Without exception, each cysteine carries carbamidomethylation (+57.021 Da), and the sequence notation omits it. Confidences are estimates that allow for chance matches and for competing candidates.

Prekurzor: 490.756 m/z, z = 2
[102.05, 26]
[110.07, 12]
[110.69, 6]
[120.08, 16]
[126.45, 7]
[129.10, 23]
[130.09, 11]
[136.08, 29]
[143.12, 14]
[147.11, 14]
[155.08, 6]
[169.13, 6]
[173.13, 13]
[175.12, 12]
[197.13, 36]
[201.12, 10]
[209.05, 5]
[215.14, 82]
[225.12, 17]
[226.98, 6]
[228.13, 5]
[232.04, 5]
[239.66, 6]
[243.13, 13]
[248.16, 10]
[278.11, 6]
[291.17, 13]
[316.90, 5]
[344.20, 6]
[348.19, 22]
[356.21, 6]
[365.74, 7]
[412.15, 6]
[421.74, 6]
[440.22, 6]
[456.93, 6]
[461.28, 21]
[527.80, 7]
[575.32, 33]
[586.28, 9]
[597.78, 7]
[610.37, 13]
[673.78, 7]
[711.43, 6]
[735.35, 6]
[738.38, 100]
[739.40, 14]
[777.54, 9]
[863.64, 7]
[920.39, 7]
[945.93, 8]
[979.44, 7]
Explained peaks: 147.11 y1, 291.17 y3, 348.19 y4, 461.28 y5, 575.32 y6, 738.38 y7, 243.13 b2, 129.10 y1-18, 130.09 y1-17, 225.12 b2-18, 102.05 a1, 215.14 a2, 228.13 internal NL, 278.11 internal YN, 136.08 imm Y
Plausible peptides:
* (ac)-SLYNLGGSK [0.99]
Monoisotopic mass: 979.4975 Da
Explained intensity: 56%
Bond coverage: 6 of 8
Protein: Keratin, type II cytoskeletal 5 (KRT5, P13647)
Taxon: Homo sapiens
Neutral mass: 979.497 Da
Residues whose order the peaks leave open: S1-L2, G7-S8

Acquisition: Taxon: Homo sapiens. The sample was digested using trypsin. Fragmentation: HCD.